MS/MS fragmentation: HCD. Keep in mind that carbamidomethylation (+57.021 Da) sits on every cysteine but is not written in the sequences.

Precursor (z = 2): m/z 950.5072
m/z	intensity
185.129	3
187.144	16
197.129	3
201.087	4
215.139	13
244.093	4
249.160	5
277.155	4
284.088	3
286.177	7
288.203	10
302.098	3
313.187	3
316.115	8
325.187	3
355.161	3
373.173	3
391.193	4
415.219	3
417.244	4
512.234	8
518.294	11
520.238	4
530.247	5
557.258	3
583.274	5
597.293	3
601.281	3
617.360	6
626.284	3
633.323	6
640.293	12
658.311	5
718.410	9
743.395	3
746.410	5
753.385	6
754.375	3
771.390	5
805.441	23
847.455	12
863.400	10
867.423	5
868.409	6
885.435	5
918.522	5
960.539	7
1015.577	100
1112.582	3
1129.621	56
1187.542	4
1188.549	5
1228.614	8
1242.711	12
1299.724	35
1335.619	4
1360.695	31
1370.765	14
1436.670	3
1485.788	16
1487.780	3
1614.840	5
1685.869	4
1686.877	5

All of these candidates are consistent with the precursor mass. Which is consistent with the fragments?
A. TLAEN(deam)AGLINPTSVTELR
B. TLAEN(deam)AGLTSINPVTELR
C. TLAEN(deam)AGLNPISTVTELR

Candidate C, TLAEN(deam)AGLNPISTVTELR. Matched b and y fragment ions: 20 for A, 19 for B and 24 for C.

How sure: 0.99
Assigned peaks:
mz,ion
185.129,internal LA
187.144,a2
197.129,b2-H2O
201.087,internal AE
215.139,b2
244.093,internal N(deam)AG
286.177,b3
288.203,y2
316.115,internal AEN(deam)
325.187,internal LNP
415.219,b4
417.244,y3
512.234,b5-H2O
518.294,y4
530.247,b5
583.274,b6-H2O
601.281,b6
617.360,y5
640.293,b7-H2O
658.311,b7
718.410,y6
743.395,y14²⁺
753.385,b8-H2O
771.390,b8
805.441,y7
867.423,b9-H2O
868.409,b9-NH3
885.435,b9
918.522,y8
1015.577,y9
1112.582,y10-NH3
1129.621,y10
1242.711,y11
1299.724,y12
1370.765,y13
1485.788,y14
1614.840,y15
1685.869,y16
1686.877,y16 M+1